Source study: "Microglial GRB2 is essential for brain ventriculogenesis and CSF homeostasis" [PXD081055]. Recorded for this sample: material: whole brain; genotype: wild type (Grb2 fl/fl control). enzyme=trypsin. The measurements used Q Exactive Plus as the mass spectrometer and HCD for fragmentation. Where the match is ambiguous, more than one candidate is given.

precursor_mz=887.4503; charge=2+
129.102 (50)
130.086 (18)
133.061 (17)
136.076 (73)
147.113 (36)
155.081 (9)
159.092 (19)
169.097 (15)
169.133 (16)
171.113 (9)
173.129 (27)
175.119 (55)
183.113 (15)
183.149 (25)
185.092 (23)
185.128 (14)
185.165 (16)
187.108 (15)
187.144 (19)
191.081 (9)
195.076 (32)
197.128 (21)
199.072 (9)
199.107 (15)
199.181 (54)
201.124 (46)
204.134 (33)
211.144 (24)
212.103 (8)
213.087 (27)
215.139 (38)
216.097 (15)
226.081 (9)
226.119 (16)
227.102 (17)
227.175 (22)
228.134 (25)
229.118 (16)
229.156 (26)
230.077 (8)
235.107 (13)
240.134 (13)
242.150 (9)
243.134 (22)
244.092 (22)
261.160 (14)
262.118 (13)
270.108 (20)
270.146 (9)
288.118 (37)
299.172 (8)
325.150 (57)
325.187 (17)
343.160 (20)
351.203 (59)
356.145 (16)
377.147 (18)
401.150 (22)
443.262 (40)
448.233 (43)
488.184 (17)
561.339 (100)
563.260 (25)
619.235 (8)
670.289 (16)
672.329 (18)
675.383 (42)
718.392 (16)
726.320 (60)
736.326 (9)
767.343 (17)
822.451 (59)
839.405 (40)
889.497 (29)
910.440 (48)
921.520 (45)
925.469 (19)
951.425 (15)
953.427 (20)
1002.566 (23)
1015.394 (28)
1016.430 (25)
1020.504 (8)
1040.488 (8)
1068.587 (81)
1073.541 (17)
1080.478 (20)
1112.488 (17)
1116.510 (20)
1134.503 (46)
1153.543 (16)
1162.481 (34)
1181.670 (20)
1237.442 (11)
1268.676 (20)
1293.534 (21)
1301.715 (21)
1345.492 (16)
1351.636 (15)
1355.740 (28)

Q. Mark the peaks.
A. y1 at 147.113, y2 at 204.134, y3 at 351.203, y5 at 561.339, y6 at 675.383, y7 at 822.451, y8 at 921.520, y9 at 1068.587, y10 at 1181.670, y12 at 1355.740, b3 at 288.118, y1-H2O at 129.102, y1-NH3 at 130.086, y2-NH3 at 187.108, b2-H2O at 213.087, b3-H2O at 270.108, b4-H2O at 401.150, b5-H2O at 488.184, int(NPI) at 325.187, int(TGMS) at 377.147

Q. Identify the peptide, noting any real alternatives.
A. ETGMSSLFVFNPIFGK
Chance of being right: 99%